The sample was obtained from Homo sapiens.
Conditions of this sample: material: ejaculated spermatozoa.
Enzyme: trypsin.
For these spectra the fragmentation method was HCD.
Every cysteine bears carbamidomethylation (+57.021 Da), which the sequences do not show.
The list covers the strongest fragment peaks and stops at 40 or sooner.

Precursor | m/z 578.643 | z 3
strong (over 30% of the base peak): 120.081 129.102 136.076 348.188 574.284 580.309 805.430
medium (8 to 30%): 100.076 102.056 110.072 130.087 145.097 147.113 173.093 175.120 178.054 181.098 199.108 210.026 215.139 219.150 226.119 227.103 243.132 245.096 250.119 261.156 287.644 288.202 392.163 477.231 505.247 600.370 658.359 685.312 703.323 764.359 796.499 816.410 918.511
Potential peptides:
1. ATLKPM(ox)FLLEPESNK | high, 99%
Mods: oxidation on M6 | Protein match: Dynein axonemal intermediate chain 3 (DNAI3, Q8IWG1) | Location: 447-461 | Protein's organism: Homo sapiens | Observed mass: 1732.907 Da
Peak identities:
y(1)-H2O: 129.102
y(5): 574.284
imm(F): 120.081
y(3): 348.188
b(7): 805.430
y(1): 147.113
y(7): 816.410
a(2): 145.097
b(6): 658.359
y(1)-NH3: 130.087
PM(ox)F internal: 392.163
PM(ox) internal: 245.096
EP internal: 227.103
b(2): 173.093
y(6)-H2O: 685.312
y(2): 261.156
imm(E): 102.056
PM(ox)FL internal: 505.247
y(6): 703.323
TL internal: 215.139
LE internal: 243.132
EP-CO internal: 199.108
b(8): 918.511
y(4): 477.231
y(5)++: 287.644